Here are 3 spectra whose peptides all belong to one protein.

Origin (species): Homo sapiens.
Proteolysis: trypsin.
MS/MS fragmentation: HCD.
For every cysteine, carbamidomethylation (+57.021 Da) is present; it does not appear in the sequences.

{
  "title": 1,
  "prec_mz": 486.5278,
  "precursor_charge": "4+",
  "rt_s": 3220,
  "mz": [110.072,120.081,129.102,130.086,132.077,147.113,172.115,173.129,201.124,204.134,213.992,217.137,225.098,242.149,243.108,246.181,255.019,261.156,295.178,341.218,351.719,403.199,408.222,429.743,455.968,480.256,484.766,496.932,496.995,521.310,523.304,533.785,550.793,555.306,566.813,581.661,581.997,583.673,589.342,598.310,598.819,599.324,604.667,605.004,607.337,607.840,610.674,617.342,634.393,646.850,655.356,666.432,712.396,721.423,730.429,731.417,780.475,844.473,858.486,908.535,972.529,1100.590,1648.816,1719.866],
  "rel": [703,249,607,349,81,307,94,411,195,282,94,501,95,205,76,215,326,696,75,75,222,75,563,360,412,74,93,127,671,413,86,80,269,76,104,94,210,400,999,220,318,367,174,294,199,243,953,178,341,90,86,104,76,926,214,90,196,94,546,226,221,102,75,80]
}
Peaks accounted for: 147.113 y1+ | 204.134 y2+ | 261.156 y3+ | 408.222 y4+ | 521.310 y5+ | 634.393 y6+ | 721.423 y7+ | 858.486 y8+ | 429.743 y8++ | 1100.590 y10+ | 550.793 y10++ | 607.337 y11++ | 581.661 y15+++ | 610.674 y16+++ | 201.124 b2+ | 617.342 b5+ | 730.429 b6+ | 655.356 b11++ | 129.102 y1-H2O+ | 130.086 y1-NH3+ | 484.766 y9-H2O++ | 598.819 y11-NH3++ | 599.324 b5-H2O+ | 666.432 b6-CH4SO+ | 646.850 b11-NH3++ | 173.129 a2+ | 225.098 int. HS | 243.108 int. NQ | 341.218 int. LLN | 110.072 imm(H) | 120.081 imm(F) | 607.840 y11++ isotope
Peptide matches: {"ISIRM[Oxidation]LLNQHSLLFGGK": "99%"}

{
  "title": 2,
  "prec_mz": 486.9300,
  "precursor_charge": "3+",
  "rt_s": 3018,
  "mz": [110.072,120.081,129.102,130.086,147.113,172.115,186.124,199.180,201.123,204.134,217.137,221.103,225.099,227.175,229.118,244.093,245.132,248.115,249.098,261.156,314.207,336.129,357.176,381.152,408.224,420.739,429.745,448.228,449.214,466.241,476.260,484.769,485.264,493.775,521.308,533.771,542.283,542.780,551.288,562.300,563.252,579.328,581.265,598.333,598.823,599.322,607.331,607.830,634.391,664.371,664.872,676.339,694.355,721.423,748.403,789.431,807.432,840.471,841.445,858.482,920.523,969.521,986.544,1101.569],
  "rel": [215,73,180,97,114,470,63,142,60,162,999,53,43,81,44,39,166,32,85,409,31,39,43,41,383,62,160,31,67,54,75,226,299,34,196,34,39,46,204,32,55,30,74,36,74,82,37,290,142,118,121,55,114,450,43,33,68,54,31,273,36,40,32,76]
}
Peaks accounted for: 147.113 y1+ | 204.134 y2+ | 261.156 y3+ | 408.224 y4+ | 521.308 y5+ | 634.391 y6+ | 721.423 y7+ | 858.482 y8+ | 429.745 y8++ | 986.544 y9+ | 493.775 y9++ | 1101.569 y10+ | 551.288 y10++ | 607.830 y11++ | 664.371 y12++ | 245.132 b2+ | 129.102 y1-H2O+ | 130.086 y1-NH3+ | 186.124 y2-H2O+ | 840.471 y8-H2O+ | 420.739 y8-H2O++ | 969.521 y9-NH3+ | 484.769 y9-H2O++ | 485.264 y9-NH3++ | 542.283 y10-H2O++ | 542.780 y10-NH3++ | 598.823 y11-H2O++ | 599.322 y11-NH3++ | 217.137 a2+ | 199.180 int. LL-CO | 201.123 int. SL | 225.099 int. HS | 227.175 int. LL | 229.118 int. LN[Deamidated] | 244.093 int. N[Deamidated]Q | 314.207 int. SLL | 357.176 int. LN[Deamidated]Q | 381.152 int. N[Deamidated]QH | 466.241 int. QHSL | 110.072 imm(H) | 120.081 imm(F) | 664.872 y12++ isotope
Peptide matches: {"MLLN[Deamidated]QHSLLFGGK": "98%"}

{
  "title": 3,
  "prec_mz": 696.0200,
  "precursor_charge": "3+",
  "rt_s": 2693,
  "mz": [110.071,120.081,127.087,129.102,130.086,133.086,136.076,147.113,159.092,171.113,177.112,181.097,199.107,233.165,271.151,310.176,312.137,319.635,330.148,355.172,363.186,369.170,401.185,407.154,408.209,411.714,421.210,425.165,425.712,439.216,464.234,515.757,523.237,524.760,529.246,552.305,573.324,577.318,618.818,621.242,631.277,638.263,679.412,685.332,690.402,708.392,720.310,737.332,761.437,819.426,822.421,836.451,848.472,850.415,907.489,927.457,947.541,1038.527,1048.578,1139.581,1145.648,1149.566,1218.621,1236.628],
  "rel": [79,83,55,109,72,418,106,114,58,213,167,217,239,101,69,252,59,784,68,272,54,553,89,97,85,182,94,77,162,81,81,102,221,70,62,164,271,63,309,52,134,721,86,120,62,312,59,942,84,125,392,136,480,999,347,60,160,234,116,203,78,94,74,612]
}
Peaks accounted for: 147.113 y1+ | 310.176 y2+ | 439.216 y3+ | 552.305 y4+ | 708.392 y6+ | 836.451 y7+ | 907.489 y8+ | 1038.527 y9+ | 1139.581 y10+ | 1236.628 y11+ | 618.818 y11++ | 271.151 b2+ | 408.209 b3+ | 523.237 b4+ | 638.263 b5+ | 319.635 b5++ | 737.332 b6+ | 369.170 b6++ | 850.415 b7+ | 425.712 b7++ | 524.760 b9++ | 129.102 y1-H2O+ | 130.086 y1-NH3+ | 421.210 y3-H2O+ | 819.426 y7-NH3+ | 1218.621 y11-H2O+ | 621.242 b5-NH3+ | 720.310 b6-NH3+ | 515.757 b9-H2O++ | 822.421 a7+ | 171.113 int. PT-CO | 181.097 int. PT-H2O | 199.107 int. PT | 312.137 int. PTM-H2O | 330.148 int. PTM | 401.185 int. PTMA | 529.246 int. PTMAQ | 110.071 imm(H) | 136.076 imm(Y)
Peptide matches: {"NRHN[Deamidated]DVIPTMAQGVIEYK": "98%"}

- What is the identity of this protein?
  [Pyruvate dehydrogenase (acetyl-transferring)] kinase isozyme 1, mitochondrial (PDK1, Q15118).

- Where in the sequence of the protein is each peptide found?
  NRHNDVIPTMAQGVIEYK (147-164), ISIRMLLNQHSLLFGGK (189-205), MLLNQHSLLFGGK (193-205).

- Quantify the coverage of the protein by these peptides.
  Residue count: 35 covered of 436 total (8%).